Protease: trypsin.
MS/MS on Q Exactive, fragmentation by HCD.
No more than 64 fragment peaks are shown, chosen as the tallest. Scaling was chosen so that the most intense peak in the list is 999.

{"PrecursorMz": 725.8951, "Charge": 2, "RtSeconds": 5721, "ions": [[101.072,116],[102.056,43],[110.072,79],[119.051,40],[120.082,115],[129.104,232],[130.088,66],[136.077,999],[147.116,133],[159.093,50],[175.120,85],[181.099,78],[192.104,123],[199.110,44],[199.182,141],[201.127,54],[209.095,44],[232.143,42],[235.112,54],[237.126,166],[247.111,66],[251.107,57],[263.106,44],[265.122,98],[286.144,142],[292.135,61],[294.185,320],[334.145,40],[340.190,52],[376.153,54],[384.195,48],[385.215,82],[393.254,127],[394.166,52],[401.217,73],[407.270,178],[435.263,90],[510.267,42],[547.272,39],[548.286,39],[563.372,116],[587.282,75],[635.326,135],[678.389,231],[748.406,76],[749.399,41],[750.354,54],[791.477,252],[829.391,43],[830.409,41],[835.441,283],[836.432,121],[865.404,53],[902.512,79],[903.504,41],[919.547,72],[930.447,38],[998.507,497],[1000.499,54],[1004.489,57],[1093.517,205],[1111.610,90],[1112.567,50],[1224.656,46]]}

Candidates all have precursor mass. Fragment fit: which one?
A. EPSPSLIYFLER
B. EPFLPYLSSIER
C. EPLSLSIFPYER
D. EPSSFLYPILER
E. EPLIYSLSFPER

Choose E, EPLIYSLSFPER. b and y ions with a match: 2 for A, 2 for B, 3 for C, 2 for D and 9 for E.

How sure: 99%
Fragment matches: 102.056 [a1], 120.082 [F immonium], 136.077 [Y immonium], 175.120 [y1], 199.110 [a2], 209.095 [b2-H2O], 340.190 [b3], 384.195 [y3-NH3], 401.217 [y3], 435.263 [b4-H2O], 548.286 [y4], 635.326 [y5], 748.406 [y6], 835.441 [y7], 998.507 [y8], 1224.656 [y10]